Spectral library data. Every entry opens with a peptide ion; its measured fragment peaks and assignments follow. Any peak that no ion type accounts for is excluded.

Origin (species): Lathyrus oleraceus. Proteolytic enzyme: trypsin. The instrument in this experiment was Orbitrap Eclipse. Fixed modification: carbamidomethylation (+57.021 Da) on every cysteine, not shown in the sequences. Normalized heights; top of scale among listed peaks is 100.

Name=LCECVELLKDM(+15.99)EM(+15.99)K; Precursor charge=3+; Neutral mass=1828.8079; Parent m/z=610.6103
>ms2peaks
129.101 / 47 "y1-18"
130.085 / 13 "y1-17"
133.042 / 11 "immonium C(cam)"
147.112 / 23 "y1"
230.150 / 10 "y2-64"
246.126 / 14 "a2"
274.122 / 35 "b2"
294.148 / 15 "y2"
371.136 / 9 "internal ECV-18"
389.149 / 20 "internal ECV"
403.164 / 6 "b3"
450.111 / 22 "internal CEC"
506.228 / 12 "y4-64"
518.191 / 6 "internal ECVE"
549.181 / 8 "internal CECV"
570.224 / 13 "y4"
572.916 / 18 "y13^3"
584.782 / 14 "y9^2"
602.321 / 36 "y10-64^2"
621.256 / 20 "y5-64"
634.318 / 13 "y10^2"
682.334 / 25 "y11-64^2"
685.254 / 20 "y5"
714.333 / 38 "y11^2"
746.854 / 73 "y12-64^2"
749.350 / 28 "y6-64"
769.851 / 27 "y12-18^2"
778.854 / 91 "y12^2"
791.309 / 12 "b6"
795.345 / 9 "y6-18"
813.350 / 35 "y6"
826.869 / 98 "y13-64^2"
849.862 / 7 "y13-18^2"
858.870 / 100 "y13^2"
862.434 / 25 "y7-64"
904.388 / 9 "b7"
926.428 / 20 "y7"
975.512 / 20 "y8-64"
1039.512 / 21 "y8"
1104.562 / 23 "y9-64"
1168.559 / 25 "y9"
$$$$
Conf.: firm

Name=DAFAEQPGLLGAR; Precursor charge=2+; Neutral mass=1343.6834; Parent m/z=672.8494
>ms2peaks
120.081 / 33 "immonium F"
159.076 / 6 "a2"
173.092 / 1 "internal AE-28"
175.119 / 3 "y1"
187.071 / 5 "b2"
191.118 / 5 "internal AF-28"
201.087 / 4 "internal AE"
219.113 / 5 "internal AF"
240.098 / 2 "internal EQ-18"
258.109 / 3 "internal EQ"
268.166 / 1 "internal PGL"
303.178 / 6 "y3"
329.146 / 3 "internal AEQ"
334.140 / 22 "b3"
342.214 / 3 "y7^2"
348.156 / 4 "internal FAE"
405.177 / 10 "b4"
416.262 / 6 "y4"
476.214 / 2 "internal FAEQ"
506.224 / 2 "a5"
516.209 / 2 "b5-18"
529.347 / 1 "y5"
534.220 / 6 "b5"
586.367 / 6 "y6"
662.277 / 2 "b6"
666.394 / 3 "y7-17"
683.420 / 100 "y7"
794.451 / 6 "y8-17"
811.478 / 30 "y8"
922.508 / 3 "y9-18"
923.492 / 3 "y9-17"
940.519 / 33 "y9"
994.530 / 3 "y10-17"
1011.556 / 29 "y10"
1158.622 / 2 "y11"
$$$$
Conf.: firm